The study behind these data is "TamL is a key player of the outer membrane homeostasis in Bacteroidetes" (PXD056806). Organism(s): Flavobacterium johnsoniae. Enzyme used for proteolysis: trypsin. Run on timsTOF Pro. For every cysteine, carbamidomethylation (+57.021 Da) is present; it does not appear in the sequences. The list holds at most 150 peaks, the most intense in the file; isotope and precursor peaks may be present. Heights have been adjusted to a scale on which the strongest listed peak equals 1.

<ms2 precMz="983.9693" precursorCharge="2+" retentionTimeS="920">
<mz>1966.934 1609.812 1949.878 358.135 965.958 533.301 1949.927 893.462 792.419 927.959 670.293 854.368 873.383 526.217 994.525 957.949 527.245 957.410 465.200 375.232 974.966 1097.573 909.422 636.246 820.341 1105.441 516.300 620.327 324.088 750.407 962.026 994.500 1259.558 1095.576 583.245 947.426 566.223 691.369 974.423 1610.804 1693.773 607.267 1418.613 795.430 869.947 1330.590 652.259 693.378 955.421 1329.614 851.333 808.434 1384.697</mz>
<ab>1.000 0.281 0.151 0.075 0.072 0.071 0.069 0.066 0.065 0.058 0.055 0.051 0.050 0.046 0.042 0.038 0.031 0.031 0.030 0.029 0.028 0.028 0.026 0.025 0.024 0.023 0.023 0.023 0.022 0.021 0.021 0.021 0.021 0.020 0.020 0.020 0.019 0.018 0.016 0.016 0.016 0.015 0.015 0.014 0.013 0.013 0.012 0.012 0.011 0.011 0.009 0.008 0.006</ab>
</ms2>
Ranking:
- NDQPAGSTTTTTTASGTTVR - 99%
PTMs: none; Formula: C77H131N25O35; Calculated mass: 1965.9239 Da; Intensity explained: 68%; Backbone bonds with an ion: 12 of 19; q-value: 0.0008; Protein: Porin (Fjoh_1779, A5FJ03); Protein positions: 71-90; Species: Flavobacterium johnsoniae; Residues the ladder does not order: N1-Q3, P4-A5, S7-T9, G16-T17, V19-R20
Fragment annotation: b3 at 358.135; y3 at 375.232; b5 at 526.217; y5 at 533.301; b6-NH3 at 566.223; b6 at 583.245; y6 at 620.327; b7-H2O at 652.259; y7 at 691.369; y8 at 792.419; b9-H2O at 854.368; y9 at 893.462; b10-H2O at 955.421; parent-H2O++ at 974.966; y10 at 994.525; y11 at 1095.576; b13-NH3 at 1259.558; b14-H2O at 1329.614; b14-NH3 at 1330.590; y14 at 1384.697; y17 at 1609.812; y17 M+1 at 1610.804; b18 at 1693.773; parent at 1966.934